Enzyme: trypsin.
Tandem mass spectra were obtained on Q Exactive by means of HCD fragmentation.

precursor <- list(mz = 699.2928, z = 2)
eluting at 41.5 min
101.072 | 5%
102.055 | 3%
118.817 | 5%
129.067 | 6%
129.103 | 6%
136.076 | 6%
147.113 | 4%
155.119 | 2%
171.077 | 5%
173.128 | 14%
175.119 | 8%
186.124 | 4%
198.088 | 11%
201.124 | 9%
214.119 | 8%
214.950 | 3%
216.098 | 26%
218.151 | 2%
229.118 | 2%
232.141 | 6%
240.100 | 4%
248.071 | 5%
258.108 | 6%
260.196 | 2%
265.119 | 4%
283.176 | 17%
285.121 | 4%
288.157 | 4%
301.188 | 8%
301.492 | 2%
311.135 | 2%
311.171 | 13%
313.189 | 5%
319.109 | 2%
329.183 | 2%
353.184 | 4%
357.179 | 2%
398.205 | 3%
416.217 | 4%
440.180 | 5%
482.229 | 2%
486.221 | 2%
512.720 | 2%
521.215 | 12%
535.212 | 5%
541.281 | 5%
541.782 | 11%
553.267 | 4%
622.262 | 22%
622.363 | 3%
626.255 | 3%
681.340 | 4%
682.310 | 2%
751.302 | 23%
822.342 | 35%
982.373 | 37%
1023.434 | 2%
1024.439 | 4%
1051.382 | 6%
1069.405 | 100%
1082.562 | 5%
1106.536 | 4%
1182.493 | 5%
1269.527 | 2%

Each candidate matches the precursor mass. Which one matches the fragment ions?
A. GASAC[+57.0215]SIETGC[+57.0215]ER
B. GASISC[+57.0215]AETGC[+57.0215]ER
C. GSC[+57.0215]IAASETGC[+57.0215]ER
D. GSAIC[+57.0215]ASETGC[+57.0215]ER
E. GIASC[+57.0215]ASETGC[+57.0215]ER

Option B. b and y ions matched: 8 for A, 14 for B, 4 for C, 9 for D and 7 for E.

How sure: 99%
Peak labels:
101.072 → a2
102.055 → E immonium
129.067 → b2
173.128 → SI-CO internal
175.119 → y1
198.088 → b3-H2O
201.124 → SI internal
216.098 → b3
248.071 → SC[+57.0215] internal
288.157 → SIS internal
301.188 → a4
311.171 → b4-H2O
319.109 → SC[+57.0215]A internal
329.183 → b4
398.205 → b5-H2O
416.217 → b5
521.215 → y4
535.212 → y9^2
622.262 → y5
626.255 → y11-H2O^2
751.302 → y6
822.342 → y7
982.373 → y8
1069.405 → y9
1182.493 → y10
1269.527 → y11